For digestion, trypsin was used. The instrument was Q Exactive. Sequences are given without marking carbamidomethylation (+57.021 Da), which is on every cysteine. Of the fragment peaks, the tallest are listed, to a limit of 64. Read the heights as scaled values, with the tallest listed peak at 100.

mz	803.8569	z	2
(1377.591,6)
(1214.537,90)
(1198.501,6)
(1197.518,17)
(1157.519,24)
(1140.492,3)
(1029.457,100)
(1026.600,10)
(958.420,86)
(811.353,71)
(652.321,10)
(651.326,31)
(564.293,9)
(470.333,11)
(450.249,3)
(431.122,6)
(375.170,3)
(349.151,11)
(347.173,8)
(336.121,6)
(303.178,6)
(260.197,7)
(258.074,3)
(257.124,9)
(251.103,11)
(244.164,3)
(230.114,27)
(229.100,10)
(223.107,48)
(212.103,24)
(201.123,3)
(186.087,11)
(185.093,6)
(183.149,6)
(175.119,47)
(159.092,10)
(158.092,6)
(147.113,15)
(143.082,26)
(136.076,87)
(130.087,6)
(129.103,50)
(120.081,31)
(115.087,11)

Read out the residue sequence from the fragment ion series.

The precursor has m/z 803.8569 and charge 2+, which gives a neutral mass of 1605.699 Da.

For the y series, read from the C-terminus and start from water plus a proton (19.018):
y1 175.119: +156.101 = R
y2 303.178: +128.059 = Q
y3 450.249: +147.071 = F
y4 564.293: +114.044 = N
y5 651.326: +87.033 = S
y6 811.353: +160.027 = C(+57.02)
y7 958.420: +147.067 = F
y8 1029.457: +71.037 = A
y9 1157.519: +128.062 = Q
y10 1214.537: +57.018 = G
y11 1377.591: +163.054 = Y
Subtracting the last y ion from MH+: 229.12 = a gap (could be Q + T, in either order)

b series read N-terminus first; origin at a proton (1.007):
b2 143.082: +142.075 = possibly A + A
b3 230.114: +87.032 = S

Putting the steps together: (142.075 Da)SYGQAFCSNFQR. This is not a full sequence.

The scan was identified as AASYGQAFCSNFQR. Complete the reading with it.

142.075 Da is AA, whose residues add up to 142.074.
Peptide mass: 1605.699 Da (calculated).

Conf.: 0.99
Interpreted peaks: a2 (115.087), immonium F (120.081), immonium Y (136.076), b2 (143.082), y1-NH3 (158.092), y1 (175.119), int(GQ) (186.087), b3-H2O (212.103), int(SY-CO) (223.107), b3 (230.114), int(SY) (251.103), int(GQA) (257.124), y2 (303.178), int(QAF) (347.173), int(YGQ) (349.151), b4-H2O (375.170), y3 (450.249), y4 (564.293), y5 (651.326), y6 (811.353), y7 (958.420), y8 (1029.457), y9-NH3 (1140.492), y9 (1157.519), y10-NH3 (1197.518), y10 (1214.537), y11 (1377.591)